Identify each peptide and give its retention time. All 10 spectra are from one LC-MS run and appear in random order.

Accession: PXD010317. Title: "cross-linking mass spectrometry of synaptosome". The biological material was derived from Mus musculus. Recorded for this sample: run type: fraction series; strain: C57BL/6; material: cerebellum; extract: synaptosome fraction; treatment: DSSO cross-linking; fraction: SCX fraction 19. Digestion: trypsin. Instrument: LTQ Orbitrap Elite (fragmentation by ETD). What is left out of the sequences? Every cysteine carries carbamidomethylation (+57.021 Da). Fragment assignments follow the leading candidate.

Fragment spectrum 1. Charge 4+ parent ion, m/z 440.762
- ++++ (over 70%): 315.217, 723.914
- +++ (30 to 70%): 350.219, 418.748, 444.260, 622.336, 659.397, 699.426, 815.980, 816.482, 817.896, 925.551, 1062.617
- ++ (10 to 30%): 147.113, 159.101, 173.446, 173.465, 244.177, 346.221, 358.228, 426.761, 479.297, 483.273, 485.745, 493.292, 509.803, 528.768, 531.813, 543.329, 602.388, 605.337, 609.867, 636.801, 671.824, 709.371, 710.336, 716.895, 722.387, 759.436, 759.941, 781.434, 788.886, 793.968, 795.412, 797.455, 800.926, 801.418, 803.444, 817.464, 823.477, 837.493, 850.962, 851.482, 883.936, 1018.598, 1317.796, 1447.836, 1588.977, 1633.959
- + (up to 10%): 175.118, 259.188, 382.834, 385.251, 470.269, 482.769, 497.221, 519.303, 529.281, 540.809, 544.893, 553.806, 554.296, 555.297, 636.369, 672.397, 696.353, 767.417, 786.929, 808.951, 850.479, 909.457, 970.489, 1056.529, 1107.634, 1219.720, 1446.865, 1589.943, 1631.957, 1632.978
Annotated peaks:
y1 +K: 147.11
z2 +IK: 244.18
z3 +A: 315.22
z4 +E: 444.26
z5 +V: 543.33
z6 +R: 699.43
z6++: 350.22
z7++ +H: 418.75
z8++ +Q: 482.77
c8: 925.55
c9 +H: 1062.62
c9++: 531.81
c10++ +R: 609.87
c11 +V: 1317.80
c11++: 659.40
c12++ +E: 723.91
c13++ +A: 759.44
c14++ +I: 815.98
z7+H: 837.49
c13++ 13C: 759.94
c14++ 13C: 816.48
Likeliest peptide: VLLYPPPQHRVEAIK
Confidence: near certain
Close rivals: none close
RT: 74.3 min

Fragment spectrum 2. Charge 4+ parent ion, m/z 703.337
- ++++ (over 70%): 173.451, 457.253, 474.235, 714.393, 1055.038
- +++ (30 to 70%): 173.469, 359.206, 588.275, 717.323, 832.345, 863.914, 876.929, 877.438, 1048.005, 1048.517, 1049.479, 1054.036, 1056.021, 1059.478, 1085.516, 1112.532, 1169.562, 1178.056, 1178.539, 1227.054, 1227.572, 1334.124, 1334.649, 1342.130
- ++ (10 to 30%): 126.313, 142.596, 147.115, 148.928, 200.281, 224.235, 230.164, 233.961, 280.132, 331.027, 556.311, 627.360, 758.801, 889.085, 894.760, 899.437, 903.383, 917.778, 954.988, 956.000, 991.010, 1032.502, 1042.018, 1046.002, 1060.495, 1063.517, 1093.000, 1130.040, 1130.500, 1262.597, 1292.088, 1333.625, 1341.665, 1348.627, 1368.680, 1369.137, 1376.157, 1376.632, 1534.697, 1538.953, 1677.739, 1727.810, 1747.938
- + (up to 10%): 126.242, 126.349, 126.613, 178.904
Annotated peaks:
y1 +K: 147.12
z2 +VK: 230.16
z3 +E: 359.21
z4 +D: 474.24
z5 +N: 588.28
z6 +E: 717.32
z7 +D: 832.35
z8 +A: 903.38
z9 +R: 1059.48
z14++: 863.91
z17++ +NPC: 1049.48
z18++ +S: 1093.00
z20++ +LG: 1178.06
z23+++ +RPG: 889.09
c4: 457.25
c6 +LG: 627.36
c7 +S: 714.39
c10 +NPC: 1085.52
c15++: 876.93
c16++ +R: 954.99
c18++ +AD: 1048.01
c19++ +E: 1112.53
c20++ +N: 1169.56
c21++ +D: 1227.05
z9+H: 1060.50
c15++ 13C: 877.44
Likeliest peptide: ERPGLGSNPCIPFFYRADENDEVK
Confidence: near certain
Close rivals: none close
RT: 114.0 min

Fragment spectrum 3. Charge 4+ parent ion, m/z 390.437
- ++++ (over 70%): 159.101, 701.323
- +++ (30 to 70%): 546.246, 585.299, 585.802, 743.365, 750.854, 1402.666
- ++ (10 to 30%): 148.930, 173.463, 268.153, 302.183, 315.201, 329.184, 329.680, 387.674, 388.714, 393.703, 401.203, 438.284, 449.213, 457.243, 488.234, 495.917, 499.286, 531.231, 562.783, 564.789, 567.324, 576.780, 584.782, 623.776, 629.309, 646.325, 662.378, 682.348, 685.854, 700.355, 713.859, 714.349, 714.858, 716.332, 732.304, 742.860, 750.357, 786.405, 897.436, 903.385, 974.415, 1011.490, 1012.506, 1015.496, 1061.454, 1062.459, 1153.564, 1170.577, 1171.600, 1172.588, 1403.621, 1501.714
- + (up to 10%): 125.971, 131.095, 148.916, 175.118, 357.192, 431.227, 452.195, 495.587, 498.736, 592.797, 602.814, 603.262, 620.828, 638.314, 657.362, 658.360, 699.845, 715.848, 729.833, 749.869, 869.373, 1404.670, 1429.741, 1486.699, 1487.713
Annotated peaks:
y1 +R: 175.12
z1 +R: 159.10
z2 +R: 315.20
z4 +SP: 499.29
z6 +AS: 657.36
z6++: 329.18
z7 +E: 786.41
z7++: 393.70
z10++ +RMP: 585.80
z12++ +PC: 714.35
c4: 546.25
c6++ +MP: 387.67
c7 +E: 903.39
c7++: 452.20
c8 +A: 974.42
c9 +S: 1061.45
c9++: 531.23
c12++ +SPR: 701.32
z6+H: 658.36
z9+H: 1015.50
z10+H: 1171.60
c9 13C: 1062.46
Likeliest peptide: DPCRMPEASSPRR
Confidence: near certain
Close rivals: none close
RT: 35.4 min

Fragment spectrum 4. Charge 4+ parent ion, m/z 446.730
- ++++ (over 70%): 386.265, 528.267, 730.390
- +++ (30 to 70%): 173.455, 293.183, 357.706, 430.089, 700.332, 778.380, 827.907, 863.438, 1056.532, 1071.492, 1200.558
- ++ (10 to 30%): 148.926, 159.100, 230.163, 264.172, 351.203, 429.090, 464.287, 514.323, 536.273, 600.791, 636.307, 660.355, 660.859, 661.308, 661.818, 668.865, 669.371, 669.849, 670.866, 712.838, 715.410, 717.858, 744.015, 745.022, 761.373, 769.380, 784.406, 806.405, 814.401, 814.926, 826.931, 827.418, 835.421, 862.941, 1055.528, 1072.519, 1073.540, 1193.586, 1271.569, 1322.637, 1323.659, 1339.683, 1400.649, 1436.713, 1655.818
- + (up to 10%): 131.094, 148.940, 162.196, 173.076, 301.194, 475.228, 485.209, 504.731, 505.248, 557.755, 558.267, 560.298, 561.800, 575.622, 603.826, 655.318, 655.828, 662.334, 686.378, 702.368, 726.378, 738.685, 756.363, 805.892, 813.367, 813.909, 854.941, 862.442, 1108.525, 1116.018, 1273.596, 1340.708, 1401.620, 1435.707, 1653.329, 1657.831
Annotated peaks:
z1 +K: 131.09
z2 +V: 230.16
z3 +R: 386.27
z4 +Q: 514.32
z5++ +A: 293.18
z6++ +E: 357.71
z9 +DPE: 1055.53
z9++: 528.27
z11++ +EH: 661.31
z12++ +L: 717.86
z13++ +S: 761.37
c2 +VF: 264.17
c3 +S: 351.20
c4 +L: 464.29
c6 +EH: 730.39
c10: 1200.56
c10++: 600.79
c11++ +A: 636.31
c12++ +Q: 700.33
c13++ +R: 778.38
c14++ +V: 827.91
z6+H: 715.41
z9+H: 1056.53
z10+H: 1193.59
z11+H: 1322.64
Likeliest peptide: VFSLEHDPEEAQRVK
Confidence: near certain
Close rivals: none close
RT: 67.5 min

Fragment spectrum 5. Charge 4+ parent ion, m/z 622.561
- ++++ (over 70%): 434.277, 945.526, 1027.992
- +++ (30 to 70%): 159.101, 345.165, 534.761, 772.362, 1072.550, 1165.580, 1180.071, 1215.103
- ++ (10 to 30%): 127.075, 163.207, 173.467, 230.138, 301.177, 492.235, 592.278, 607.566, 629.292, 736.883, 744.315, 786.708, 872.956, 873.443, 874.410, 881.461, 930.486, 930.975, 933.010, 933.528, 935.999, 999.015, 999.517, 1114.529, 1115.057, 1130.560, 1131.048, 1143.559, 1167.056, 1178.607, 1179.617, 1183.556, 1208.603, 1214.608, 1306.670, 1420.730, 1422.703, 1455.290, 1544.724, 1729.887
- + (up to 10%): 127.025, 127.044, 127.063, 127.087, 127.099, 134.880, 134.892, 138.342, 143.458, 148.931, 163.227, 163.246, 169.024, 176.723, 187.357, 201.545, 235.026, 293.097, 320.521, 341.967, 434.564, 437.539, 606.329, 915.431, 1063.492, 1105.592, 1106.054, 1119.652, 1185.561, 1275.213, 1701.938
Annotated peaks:
z1 +R: 159.10
z2 +A: 230.14
z3 +D: 345.17
z4 +F: 492.24
z5 +H: 629.29
z6 +D: 744.32
z9++ +RPA: 534.76
z13++: 772.36
z17++: 1027.99
z20+++ +FVG: 786.71
c4: 434.28
c8: 945.53
c11 +TPY: 1306.67
c12 +N: 1420.73
c15++ +RPA: 872.96
c16++ +D: 930.49
c17++ +H: 999.02
c18++ +F: 1072.55
c20++ +DA: 1165.58
z10+H: 1183.56
z13+H: 1544.72
c17++ 13C: 999.52
Likeliest peptide: LFVGEPVWTPYNRPADHFDAR
Confidence: near certain
Close rivals: none close
RT: 114.9 min

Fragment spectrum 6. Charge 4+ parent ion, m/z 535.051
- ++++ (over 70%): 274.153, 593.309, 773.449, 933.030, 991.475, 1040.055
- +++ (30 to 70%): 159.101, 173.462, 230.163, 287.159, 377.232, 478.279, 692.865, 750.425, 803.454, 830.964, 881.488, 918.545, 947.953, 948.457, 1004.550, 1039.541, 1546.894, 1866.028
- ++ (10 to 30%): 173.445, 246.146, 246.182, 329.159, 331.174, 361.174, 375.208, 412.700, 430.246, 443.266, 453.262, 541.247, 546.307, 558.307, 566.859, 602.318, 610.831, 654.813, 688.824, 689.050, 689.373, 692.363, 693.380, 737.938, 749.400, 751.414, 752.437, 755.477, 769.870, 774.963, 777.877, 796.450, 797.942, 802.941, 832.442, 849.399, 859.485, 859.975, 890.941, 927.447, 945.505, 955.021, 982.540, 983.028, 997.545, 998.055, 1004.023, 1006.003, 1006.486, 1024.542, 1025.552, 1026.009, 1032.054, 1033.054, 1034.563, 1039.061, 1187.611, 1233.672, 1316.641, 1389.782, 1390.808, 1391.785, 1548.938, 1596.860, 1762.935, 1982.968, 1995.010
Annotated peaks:
y2 +VK: 246.18
z2 +VK: 230.16
z3 +F: 377.23
z4 +T: 478.28
z5 +D: 593.31
z6 +R: 749.40
z6++: 375.21
z7++ +R: 453.26
z10++ +DVT: 610.83
z11++ +Y: 692.36
z16++: 933.03
c3 +GAQ: 274.15
c4 +G: 331.17
c5 +V: 430.25
c8 +ILV: 755.48
c9 +Y: 918.55
c12 +DVT: 1233.67
c13 +R: 1389.78
c14++ +R: 773.45
c15++ +D: 830.96
c16++ +T: 881.49
c17++ +F: 955.02
c18++ +V: 1004.55
z11++ 13C: 692.87
Likeliest peptide: GAQGVILVYDVTRRDTFVK
Confidence: near certain
Close rivals: none close
RT: 114.5 min

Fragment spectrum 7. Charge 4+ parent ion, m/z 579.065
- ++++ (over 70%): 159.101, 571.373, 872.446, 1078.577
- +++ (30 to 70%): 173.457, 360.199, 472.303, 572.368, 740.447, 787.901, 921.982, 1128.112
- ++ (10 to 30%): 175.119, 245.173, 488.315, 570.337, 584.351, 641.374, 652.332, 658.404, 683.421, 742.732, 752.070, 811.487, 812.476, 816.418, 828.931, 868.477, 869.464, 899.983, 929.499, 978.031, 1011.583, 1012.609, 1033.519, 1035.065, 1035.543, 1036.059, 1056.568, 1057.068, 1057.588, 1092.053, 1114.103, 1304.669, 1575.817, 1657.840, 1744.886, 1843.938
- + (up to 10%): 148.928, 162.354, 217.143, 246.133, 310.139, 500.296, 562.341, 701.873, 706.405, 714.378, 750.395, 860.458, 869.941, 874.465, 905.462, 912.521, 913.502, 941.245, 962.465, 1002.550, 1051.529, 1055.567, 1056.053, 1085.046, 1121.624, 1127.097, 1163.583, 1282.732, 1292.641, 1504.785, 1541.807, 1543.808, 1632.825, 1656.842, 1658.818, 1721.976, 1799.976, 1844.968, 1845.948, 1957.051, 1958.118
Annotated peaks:
y1 +R: 175.12
z1 +R: 159.10
z2 +S: 246.13
z4 +II: 472.30
z5 +V: 571.37
z6 +S: 658.40
z9 +EMD: 1033.52
z11++ +RN: 652.33
z12++ +V: 701.87
z14++ +AT: 787.90
z15++ +G: 816.42
z18++ +IPL: 978.03
z19++ +D: 1035.54
z20+++ +R: 742.73
c2 +AR: 245.17
c3 +D: 360.20
c5 +IP: 570.34
c6 +L: 683.42
c7 +G: 740.45
c8 +A: 811.49
c9 +T: 912.52
c10 +V: 1011.58
c11++ +R: 584.35
c12++ +N: 641.37
c14 +EM: 1541.81
c15 +D: 1656.84
c15++: 828.93
c16++ +S: 872.45
c17++ +V: 921.98
c19++ +II: 1035.07
c20++ +S: 1078.58
z11+H: 1304.67
z13+H: 1504.79
z14+H: 1575.82
c15 13C: 1657.84
Likeliest peptide: ARDIPLGATVRNEMDSVIISR
Confidence: near certain
Close rivals: none close
RT: 117.6 min

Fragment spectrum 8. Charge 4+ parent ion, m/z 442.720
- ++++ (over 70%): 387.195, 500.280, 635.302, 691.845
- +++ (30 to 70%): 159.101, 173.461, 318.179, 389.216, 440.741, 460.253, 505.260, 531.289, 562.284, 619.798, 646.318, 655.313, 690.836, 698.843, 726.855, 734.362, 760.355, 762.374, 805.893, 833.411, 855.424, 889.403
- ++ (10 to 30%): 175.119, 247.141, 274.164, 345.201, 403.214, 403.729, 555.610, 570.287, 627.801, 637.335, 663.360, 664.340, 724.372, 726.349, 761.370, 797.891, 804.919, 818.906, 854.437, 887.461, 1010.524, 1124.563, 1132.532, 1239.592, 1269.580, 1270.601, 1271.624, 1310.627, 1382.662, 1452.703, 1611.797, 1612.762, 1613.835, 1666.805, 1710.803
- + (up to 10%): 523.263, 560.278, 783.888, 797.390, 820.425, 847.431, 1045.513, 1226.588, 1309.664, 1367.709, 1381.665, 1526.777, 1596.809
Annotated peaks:
y1 +R: 175.12
y3 +MP: 403.21
z1 +R: 159.10
z3 +MP: 387.20
z4 +L: 500.28
z5 +H: 637.34
z6 +S: 724.37
z7++ +R: 440.74
z8++ +E: 505.26
z9++ +N: 562.28
z10++ +D: 619.80
z11++ +A: 655.31
z12++ +A: 690.84
z13++ +A: 726.35
z15++ +AA: 797.39
z16+++ +A: 555.61
c3 +SAA: 247.14
c4 +A: 318.18
c5 +A: 389.22
c6 +A: 460.25
c7 +A: 531.29
c8 +D: 646.32
c9 +N: 760.36
c10 +E: 889.40
c11 +R: 1045.51
c11++: 523.26
c12 +S: 1132.53
c13++ +H: 635.30
c14++ +L: 691.85
c16++ +MP: 805.89
z8+H: 1010.52
z9+H: 1124.56
z10+H: 1239.59
z11+H: 1310.63
z12+H: 1381.67
z13+H: 1452.70
z13++ 13C: 726.86
Likeliest peptide: SAAAAAADNERSHLMPR
Confidence: near certain
Close rivals: none close
RT: 56.2 min

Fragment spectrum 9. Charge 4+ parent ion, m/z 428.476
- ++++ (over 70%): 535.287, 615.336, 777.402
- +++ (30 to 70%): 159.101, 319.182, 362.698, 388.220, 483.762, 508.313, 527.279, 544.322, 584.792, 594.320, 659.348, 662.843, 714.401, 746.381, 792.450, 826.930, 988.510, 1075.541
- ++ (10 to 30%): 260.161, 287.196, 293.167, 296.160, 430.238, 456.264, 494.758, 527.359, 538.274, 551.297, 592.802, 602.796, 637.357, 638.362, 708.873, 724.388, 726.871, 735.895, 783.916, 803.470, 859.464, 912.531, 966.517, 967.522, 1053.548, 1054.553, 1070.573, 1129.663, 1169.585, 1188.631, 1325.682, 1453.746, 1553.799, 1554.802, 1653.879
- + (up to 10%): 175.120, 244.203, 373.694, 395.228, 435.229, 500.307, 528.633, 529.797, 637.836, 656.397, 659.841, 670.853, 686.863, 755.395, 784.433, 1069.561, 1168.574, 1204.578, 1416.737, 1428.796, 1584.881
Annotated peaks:
y1 +R: 175.12
y9: 1069.56
z1 +R: 159.10
z2 +H: 296.16
z3 +V: 395.23
z4 +L: 508.31
z5 +E: 637.36
z5++: 319.18
z6 +S: 724.39
z6++: 362.70
z8 +LE: 966.52
z8++: 483.76
z9 +S: 1053.55
z9++: 527.28
z10 +D: 1168.57
z10++: 584.79
z11++ +R: 662.84
z12++ +Q: 726.87
c2 +EI: 260.16
c3 +Q: 388.22
c4 +R: 544.32
c5 +D: 659.35
c6 +S: 746.38
c6++: 373.69
c7 +L: 859.46
c7++: 430.24
c8 +E: 988.51
c8++: 494.76
c9 +S: 1075.54
c9++: 538.27
c10 +E: 1204.58
c10++: 602.80
c12 +LV: 1416.74
c12++: 708.87
c13 +H: 1553.80
c13++: 777.40
z5+H: 638.36
z8+H: 967.52
z9+H: 1054.55
z10+H: 1169.59
z11+H: 1325.68
z12+H: 1453.75
Likeliest peptide: EIQRDSLESELVHR
Confidence: near certain
Close rivals: none close
RT: 77.4 min

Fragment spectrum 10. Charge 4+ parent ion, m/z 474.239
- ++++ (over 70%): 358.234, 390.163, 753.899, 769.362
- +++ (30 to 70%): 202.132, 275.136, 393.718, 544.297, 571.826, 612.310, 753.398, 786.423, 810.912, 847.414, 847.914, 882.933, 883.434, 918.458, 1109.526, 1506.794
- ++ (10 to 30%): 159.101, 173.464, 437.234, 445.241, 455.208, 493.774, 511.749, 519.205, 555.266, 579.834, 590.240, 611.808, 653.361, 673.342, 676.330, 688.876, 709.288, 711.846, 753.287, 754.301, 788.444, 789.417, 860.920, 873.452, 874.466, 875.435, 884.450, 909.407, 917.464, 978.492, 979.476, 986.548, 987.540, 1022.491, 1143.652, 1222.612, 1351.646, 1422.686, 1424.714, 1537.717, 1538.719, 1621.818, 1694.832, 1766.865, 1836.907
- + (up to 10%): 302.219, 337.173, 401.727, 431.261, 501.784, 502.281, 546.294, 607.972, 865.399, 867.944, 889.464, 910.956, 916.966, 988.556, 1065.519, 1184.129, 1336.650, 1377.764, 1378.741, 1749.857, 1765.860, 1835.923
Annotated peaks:
z2 +AK: 202.13
z3 +R: 358.23
z5 +AD: 544.30
z6 +E: 673.34
z6++: 337.17
z7 +L: 786.42
z7++: 393.72
z8 +S: 873.45
z8++: 437.23
z9 +L: 986.55
z9++: 493.77
z10++ +R: 571.83
z11++ +Y: 653.36
z12++ +A: 688.88
z13++ +E: 753.40
z14++ +D: 810.91
c2 +EQ: 275.14
c3 +D: 390.16
c4 +E: 519.21
c5 +A: 590.24
c7 +YR: 909.41
c7++: 455.21
c8 +L: 1022.49
c8++: 511.75
c9 +S: 1109.53
c9++: 555.27
c10 +L: 1222.61
c10++: 611.81
c11 +E: 1351.65
c11++: 676.33
c12 +A: 1422.69
c12++: 711.85
c13 +D: 1537.72
c13++: 769.36
c14++ +R: 847.41
c15++ +A: 882.93
z8+H: 874.47
z10+H: 1143.65
z13+H: 1506.79
z14+H: 1621.82
c10++ 13C: 612.31
z13++ 13C: 753.90
c14++ 13C: 847.91
c15++ 13C: 883.43
c13 13C: 1538.72
Likeliest peptide: EQDEAYRLSLEADRAK
Confidence: near certain
Close rivals: none close
RT: 70.9 min